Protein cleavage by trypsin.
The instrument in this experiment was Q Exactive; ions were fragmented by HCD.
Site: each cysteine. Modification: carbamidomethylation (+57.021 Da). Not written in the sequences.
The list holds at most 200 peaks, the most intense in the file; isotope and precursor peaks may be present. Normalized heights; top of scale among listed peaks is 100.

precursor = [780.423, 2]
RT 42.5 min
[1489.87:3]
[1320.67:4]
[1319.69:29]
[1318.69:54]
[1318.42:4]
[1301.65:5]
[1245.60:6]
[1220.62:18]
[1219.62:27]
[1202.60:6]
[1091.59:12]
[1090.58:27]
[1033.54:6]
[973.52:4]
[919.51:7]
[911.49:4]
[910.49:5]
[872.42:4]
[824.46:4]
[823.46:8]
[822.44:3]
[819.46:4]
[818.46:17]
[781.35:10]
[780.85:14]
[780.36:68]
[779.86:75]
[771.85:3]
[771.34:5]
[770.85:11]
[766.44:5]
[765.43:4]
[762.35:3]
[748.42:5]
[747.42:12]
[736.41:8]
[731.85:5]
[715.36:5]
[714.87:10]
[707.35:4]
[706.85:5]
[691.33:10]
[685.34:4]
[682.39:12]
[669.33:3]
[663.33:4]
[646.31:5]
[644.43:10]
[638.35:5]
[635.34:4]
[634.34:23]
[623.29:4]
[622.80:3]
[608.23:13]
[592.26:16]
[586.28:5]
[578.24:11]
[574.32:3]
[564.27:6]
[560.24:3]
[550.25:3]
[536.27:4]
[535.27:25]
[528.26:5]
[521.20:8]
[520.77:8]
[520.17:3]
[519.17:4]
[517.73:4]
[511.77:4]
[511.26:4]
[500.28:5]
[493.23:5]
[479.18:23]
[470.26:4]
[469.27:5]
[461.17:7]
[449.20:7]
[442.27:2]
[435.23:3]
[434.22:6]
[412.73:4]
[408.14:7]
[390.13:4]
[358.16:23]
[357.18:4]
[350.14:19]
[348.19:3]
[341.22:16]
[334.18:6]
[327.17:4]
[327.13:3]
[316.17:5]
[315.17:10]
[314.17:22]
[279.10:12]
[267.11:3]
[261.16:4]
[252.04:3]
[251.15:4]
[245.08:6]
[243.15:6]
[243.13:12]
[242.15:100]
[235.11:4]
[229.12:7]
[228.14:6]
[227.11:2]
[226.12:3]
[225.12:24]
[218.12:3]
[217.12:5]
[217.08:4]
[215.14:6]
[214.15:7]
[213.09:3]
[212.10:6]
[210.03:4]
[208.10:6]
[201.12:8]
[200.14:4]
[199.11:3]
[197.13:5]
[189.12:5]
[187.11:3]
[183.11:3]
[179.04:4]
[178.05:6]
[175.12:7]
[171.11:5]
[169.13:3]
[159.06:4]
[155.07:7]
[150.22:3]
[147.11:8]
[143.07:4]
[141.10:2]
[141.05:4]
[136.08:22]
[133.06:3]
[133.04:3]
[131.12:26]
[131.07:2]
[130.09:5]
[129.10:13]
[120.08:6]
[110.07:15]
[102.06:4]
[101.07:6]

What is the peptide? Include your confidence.
IQVEGNTAIVTGTEK - very high, 99%

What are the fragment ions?
242.15 = b2; 1318.69 = y13; 1319.69 = y13 13C; 1090.58 = y11; 1219.62 = y12; 535.27 = y5; 225.12 = b2-NH3; 634.34 = y6; 1220.62 = y12 13C; 818.46 = y8; 341.22 = b3; 129.10 = y1-H2O; 747.42 = y7; 714.87 = y14-H2O 2+; 147.11 = y1; 214.15 = a2; 919.51 = y9; 243.15 = b2 13C; 101.07 = immonium Q; 434.22 = y4; 1202.60 = y12-NH3; 1033.54 = y10; 715.36 = y14-H2O 2+ 13C; 1301.65 = y13-NH3; 130.09 = y1-NH3; 470.26 = b4; 536.27 = y5 13C; 357.18 = internal-QVE; 819.46 = y8 13C; 102.06 = immonium E; 435.23 = y4 13C; 442.27 = a4